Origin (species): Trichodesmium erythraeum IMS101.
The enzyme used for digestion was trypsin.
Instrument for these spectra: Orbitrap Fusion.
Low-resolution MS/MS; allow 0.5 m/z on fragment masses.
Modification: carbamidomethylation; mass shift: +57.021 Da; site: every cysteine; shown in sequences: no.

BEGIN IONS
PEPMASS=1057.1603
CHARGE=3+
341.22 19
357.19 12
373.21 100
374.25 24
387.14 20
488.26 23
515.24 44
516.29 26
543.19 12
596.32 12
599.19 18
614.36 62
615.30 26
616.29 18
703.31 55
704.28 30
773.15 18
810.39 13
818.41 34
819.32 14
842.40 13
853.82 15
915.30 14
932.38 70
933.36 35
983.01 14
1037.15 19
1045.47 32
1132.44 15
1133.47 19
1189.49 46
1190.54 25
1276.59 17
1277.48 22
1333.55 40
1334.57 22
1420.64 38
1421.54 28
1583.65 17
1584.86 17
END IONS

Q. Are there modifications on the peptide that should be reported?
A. None to report.

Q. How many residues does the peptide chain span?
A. A total of 31 residues.

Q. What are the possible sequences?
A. VKETGVPVSEADSSSLYSGSGSINDSQDPTR, probability 99%

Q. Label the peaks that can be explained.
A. b3 (357.19), y3 (373.21), y3 isotope (374.25), y4 (488.26), b5 (515.24), b6-H2O (596.32), y5-NH3 (599.19), b6 (614.36), b6 isotope (615.30), y5 (616.29), y6 (703.31), y6 isotope (704.28), b8 (810.39), y7 (818.41), y7 isotope (819.32), y8-NH3 (915.30), y8 (932.38), y8 isotope (933.36), y20^2+ (1037.15), y9 (1045.47), y10 (1132.44), y11 (1189.49), y11 isotope (1190.54), y12 (1276.59), b26^2+ (1277.48), y13 (1333.55), y13 isotope (1334.57), y14 (1420.64), y14 isotope (1421.54), y15 (1583.65)

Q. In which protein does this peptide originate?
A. Cytochrome c oxidase subunit 1 (Tery_1778, Q114N7), residues 558 to 588.

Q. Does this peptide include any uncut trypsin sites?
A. 1 left uncut: after K2.

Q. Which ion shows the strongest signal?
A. The peak at m/z 373.21 belongs to y3, i.e. the last 3 residues (PTR), charge 1+.